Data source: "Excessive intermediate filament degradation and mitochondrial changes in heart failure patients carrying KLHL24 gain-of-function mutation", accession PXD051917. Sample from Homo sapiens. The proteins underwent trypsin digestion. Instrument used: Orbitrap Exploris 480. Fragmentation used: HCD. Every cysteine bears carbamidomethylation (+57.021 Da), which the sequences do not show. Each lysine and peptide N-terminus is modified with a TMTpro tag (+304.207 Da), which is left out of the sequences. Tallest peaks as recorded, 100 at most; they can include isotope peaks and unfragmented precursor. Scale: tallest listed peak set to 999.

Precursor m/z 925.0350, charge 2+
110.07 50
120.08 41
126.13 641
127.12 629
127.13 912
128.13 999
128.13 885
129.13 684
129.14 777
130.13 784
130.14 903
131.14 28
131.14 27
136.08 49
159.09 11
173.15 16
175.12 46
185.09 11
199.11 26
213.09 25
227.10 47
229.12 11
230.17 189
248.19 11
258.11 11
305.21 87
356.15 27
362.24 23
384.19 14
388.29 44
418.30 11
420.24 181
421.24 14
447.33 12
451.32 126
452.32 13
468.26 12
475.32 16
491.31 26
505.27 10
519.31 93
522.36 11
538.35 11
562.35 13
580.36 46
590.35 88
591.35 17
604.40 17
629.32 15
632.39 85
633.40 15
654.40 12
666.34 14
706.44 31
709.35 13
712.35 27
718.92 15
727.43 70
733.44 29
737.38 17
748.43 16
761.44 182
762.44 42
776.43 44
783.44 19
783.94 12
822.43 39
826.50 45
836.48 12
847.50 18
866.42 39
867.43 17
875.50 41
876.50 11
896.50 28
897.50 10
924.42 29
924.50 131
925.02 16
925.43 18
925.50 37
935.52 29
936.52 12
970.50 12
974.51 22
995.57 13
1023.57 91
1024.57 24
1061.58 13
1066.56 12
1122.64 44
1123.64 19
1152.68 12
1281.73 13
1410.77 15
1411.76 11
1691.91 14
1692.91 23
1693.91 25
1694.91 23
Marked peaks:
y1 451.32
y2 580.36
y3 727.43
y4 826.50
b1 420.24
b2 519.31
b3 632.39
b4 761.44
b6 1023.57
b7 1122.64
y2-H2O 562.35
a2 491.31
a3 604.40
a4 733.44
a6 995.57
VLEY internal 505.27
imm F 120.08
imm Y 136.08
tag ion 305.21
tag reporter 126.13
tag reporter 127.12
tag reporter 127.13
tag reporter 128.13
tag reporter 128.13
tag reporter 129.13
tag reporter 129.14
tag reporter 130.13
tag reporter 130.14
tag reporter 131.14
tag reporter 131.14
b1 isotope 421.24
y1 isotope 452.32
b3 isotope 633.40
b4 isotope 762.44
b6 isotope 1024.57
b7 isotope 1123.64
Ranking:
#1 DVLEYVVFEK - 0.99
Modifications: only the fixed ones
Theoretical neutral mass: 1848.0530 Da
Precursor error: +1.3 ppm
Explained intensity: 84%
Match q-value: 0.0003
Protein match: Large ribosomal subunit protein mL45 (MRPL45, Q9BRJ2)
Residues: 241-250
Observed mass: 1848.055 Da
Residues the ladder does not order: Y5-V6